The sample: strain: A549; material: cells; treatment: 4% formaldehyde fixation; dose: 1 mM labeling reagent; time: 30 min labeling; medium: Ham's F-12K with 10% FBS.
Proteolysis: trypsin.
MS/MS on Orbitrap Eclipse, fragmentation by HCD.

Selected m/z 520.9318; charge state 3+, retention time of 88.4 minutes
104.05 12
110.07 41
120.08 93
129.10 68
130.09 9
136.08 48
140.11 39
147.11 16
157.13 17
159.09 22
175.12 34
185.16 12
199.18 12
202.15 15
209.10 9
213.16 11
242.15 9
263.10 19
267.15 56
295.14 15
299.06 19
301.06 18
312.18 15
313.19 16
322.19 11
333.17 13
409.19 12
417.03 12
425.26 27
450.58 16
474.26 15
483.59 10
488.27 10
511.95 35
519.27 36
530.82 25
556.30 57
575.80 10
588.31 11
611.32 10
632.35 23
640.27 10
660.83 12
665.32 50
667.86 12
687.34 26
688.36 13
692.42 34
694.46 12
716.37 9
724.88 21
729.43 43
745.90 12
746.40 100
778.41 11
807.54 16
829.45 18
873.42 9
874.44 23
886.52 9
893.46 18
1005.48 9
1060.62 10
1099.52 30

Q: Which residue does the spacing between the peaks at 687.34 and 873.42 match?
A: With a residue mass of 186.08, tryptophan (W) matches the gap of 186.08.

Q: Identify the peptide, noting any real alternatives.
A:
#1 YGIKPEWMMIHR [almost certain, 99%]

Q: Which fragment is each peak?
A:
- M immonium, 104.05
- H immonium, 110.07
- Y immonium, 136.08
- W immonium, 159.09
- y(1), 175.12
- y(2), 312.18
- y(3), 425.26
- y(4), 556.30
- y(5), 687.34
- b(6), 688.36
- y(6), 873.42
- b(7), 874.44
- b(8), 1005.48
- y(8), 1099.52

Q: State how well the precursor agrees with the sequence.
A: The m/z should be 520.9320 in theory, so the error is -0.3 ppm.

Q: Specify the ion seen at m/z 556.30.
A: The signal at m/z 556.30 is annotated y(4): the last 4 residues (MIHR), charge 1+.

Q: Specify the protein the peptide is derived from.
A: Chromodomain-helicase-DNA-binding protein 5 (CHD5, Q8TDI0, Homo sapiens), residues 585 to 596; it is shared, with other genes numbering 1.

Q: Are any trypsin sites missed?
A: Count: 0.